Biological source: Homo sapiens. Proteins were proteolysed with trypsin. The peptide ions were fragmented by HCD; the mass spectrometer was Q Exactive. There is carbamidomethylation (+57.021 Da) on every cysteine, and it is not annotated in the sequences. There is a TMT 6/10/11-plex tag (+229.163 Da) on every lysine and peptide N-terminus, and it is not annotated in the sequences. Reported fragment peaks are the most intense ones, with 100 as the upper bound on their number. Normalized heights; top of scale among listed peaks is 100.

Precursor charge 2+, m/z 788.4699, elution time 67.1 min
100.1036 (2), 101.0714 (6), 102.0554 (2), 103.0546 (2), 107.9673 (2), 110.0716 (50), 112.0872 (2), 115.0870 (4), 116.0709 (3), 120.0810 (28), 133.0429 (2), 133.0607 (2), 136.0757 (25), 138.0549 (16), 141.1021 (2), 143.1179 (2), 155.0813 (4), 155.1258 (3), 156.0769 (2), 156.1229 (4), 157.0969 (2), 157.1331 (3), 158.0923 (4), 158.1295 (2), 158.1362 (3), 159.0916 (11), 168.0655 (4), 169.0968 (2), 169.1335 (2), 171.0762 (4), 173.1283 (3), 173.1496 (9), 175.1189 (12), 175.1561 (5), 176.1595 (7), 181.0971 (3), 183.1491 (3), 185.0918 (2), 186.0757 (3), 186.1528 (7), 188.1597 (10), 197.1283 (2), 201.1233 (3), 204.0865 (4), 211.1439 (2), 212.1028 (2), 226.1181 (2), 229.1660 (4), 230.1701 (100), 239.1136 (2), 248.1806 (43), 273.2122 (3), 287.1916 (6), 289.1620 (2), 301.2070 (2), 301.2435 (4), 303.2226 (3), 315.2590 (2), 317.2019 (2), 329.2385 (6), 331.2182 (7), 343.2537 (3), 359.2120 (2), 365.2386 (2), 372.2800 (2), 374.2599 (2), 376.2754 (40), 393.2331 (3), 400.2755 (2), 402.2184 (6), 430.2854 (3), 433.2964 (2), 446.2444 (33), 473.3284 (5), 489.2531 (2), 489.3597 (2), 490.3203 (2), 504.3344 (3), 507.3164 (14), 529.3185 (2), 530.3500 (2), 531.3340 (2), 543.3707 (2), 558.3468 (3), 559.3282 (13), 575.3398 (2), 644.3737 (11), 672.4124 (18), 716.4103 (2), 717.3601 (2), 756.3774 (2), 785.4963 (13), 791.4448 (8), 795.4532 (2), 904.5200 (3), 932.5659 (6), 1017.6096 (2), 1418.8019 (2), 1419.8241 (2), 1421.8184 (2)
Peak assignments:
  376.28 y1 +K
  507.32 y2 +M
  644.37 y3 +H
  791.44 y4 +F
  904.52 y5 +L
  1017.61 y6 +L
  331.22 b1 +T
  446.24 b2 +D
  559.33 b3 +I
  672.41 b4 +L
  785.50 b5 +L
  932.57 b6 +F
  303.22 a1
  531.33 a3
  110.07 imm(H)
  120.08 imm(F)
  230.17 cleaved tag
Best hit: TDILLFHMK (prob. 0.99)
Formula: C68[13C]8H124N14[15N]2O17S | Precursor mass error: -0.5 ppm | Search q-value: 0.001 | Protein's organism: Homo sapiens | Observed mass: 1574.925 Da